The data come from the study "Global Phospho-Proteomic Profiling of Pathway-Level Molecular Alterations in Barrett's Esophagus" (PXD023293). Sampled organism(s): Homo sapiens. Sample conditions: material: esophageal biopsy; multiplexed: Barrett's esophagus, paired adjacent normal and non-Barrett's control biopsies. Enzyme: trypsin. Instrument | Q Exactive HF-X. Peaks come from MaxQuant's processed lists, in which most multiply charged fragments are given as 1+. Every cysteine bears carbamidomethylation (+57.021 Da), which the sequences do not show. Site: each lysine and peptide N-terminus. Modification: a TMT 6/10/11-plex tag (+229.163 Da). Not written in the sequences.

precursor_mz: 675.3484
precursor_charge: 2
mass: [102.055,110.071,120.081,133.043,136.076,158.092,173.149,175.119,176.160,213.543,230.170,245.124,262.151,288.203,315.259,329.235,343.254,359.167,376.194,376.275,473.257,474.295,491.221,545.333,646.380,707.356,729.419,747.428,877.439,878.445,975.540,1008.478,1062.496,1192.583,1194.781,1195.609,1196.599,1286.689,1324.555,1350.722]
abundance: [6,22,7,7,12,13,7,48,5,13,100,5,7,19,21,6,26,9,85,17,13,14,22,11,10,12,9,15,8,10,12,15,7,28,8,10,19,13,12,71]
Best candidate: QDFSPEELR (confidence 98%)
Mods: only the fixed ones
Calculated mass: 1348.6826 Da
Error: -0.2 ppm
Backbone bonds with an ion: 4 of 8
Organism: Homo sapiens
Neutral mass: 1348.682 Da
Order not shown by the fragments: Q1-D2, F3-S4, P5-E7
Assigned peaks: 102.055 (immonium E), 120.081 (immonium F), 158.092 (y1-NH3), 175.119 (y1), 230.170 (tag ion), 288.203 (y2), 473.257 (b2), 707.356 (b4), 877.439 (y7), 1062.496 (b7)